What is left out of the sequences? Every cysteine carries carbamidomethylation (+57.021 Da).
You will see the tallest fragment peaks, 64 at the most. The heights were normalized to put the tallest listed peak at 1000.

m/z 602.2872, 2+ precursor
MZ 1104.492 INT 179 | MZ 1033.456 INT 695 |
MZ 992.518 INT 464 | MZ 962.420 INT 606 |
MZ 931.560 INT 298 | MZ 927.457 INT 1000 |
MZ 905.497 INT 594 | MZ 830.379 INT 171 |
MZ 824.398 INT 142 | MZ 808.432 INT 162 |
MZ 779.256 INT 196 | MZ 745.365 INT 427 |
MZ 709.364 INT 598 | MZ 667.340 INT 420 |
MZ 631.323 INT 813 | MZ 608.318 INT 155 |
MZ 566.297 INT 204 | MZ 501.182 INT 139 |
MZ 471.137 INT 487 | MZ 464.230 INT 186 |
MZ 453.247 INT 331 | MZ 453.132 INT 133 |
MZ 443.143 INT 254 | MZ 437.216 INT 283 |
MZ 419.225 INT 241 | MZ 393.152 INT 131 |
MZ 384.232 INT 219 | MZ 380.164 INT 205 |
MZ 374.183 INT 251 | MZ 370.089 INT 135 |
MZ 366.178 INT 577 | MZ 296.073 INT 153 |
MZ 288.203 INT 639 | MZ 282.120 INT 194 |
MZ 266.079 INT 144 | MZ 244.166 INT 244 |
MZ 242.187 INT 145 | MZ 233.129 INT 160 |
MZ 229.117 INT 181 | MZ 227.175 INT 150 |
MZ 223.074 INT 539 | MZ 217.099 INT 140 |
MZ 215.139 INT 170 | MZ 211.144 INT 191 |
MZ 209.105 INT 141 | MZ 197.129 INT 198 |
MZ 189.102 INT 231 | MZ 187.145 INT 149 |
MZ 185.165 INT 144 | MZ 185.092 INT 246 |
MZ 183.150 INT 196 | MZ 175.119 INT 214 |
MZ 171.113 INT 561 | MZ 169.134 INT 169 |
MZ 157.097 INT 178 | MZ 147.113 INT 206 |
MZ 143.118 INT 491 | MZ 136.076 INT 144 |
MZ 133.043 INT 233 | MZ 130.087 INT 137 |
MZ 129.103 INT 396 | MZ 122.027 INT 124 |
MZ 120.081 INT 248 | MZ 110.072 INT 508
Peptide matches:
1. VAAGCNPMDLR - probable, 90%
Elemental formula: C48H82N16O16S2 | Precursor mass error: +5.2 ppm | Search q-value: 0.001 | Source protein: Heat shock protein 60, mitochondrial (HSP60, P19882) | Location: 128-138 | Species: Saccharomyces cerevisiae | Observed mass: 1202.560 Da | Termini: one end was not made by the enzyme | Stretches of unproven order: G4-C5, P7-D9
Fragment matches:
- 631.32: y5
- 1033.46: y9
- 288.20: y2
- 962.42: y8
- 171.11: b2
- 143.12: a2
- 745.37: y6
- 133.04: C(cam) immonium
- 175.12: y1
- 1104.49: y10

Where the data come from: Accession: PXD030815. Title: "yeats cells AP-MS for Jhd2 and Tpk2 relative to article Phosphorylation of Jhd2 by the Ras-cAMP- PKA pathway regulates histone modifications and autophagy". Material from Saccharomyces cerevisiae was analysed. Sample conditions: material: affinity-purified protein complexes from cell lysate; medium: YPD rich medium; time: grown to OD600 1.0; extract: anti-FLAG or IgG bead affinity purification, on-bead trypsin digest. Protein digestion was performed with trypsin. Spectra were recorded on Q Exactive HF using HCD fragmentation.